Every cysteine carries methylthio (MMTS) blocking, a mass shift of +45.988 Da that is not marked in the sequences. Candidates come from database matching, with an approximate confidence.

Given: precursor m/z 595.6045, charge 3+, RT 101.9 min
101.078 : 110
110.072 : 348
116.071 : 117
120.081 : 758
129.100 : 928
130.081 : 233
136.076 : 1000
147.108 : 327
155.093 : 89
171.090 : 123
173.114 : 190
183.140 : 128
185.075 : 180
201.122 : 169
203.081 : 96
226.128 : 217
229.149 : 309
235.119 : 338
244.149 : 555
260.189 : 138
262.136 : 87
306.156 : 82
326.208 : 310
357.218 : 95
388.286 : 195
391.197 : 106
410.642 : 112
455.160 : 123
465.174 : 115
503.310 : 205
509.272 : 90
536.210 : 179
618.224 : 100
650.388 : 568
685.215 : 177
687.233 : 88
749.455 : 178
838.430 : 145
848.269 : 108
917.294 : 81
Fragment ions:
ion	m/z
y5	650.388
y6 +V	749.455
b4	465.174
b5 +A	536.210
b7 +CY	848.269
b8-18	917.294
int TV	201.122
int PH	235.119
int PHA	306.156
int FDK	391.197
Imm-H	110.072
Imm-F	120.081
Imm-Y	136.076
Match: DDPHACYSTVFDKLK (confident)
Modifications: only the fixed ones; Formula: C78H117N19O25S2; Mass error: +0.4 ppm; Share of listed intensity explained: 42%; Bonds covered: 5 of 14; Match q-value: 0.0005; Protein match: Albumin (ALB, P02769); Location: 387-401; Protein's organism: Bos taurus; Observed mass: 1783.792 Da; Order not fixed by the main ion series: D1-H4, C6-Y7, S8-T9, F11-K15

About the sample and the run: Sampled organism(s): Campylobacter jejuni subsp. jejuni 81116. Sample conditions: strain: 81116; genome: CP000814; material: cells; extract: periplasmic proteins (osmotic shock, TCA precipitation); medium: BHI with 5% fetal bovine serum; time: 16-18 h; setting: microaerobic, 37 °C. Digestion: trypsin. Analysis was carried out on Q Exactive.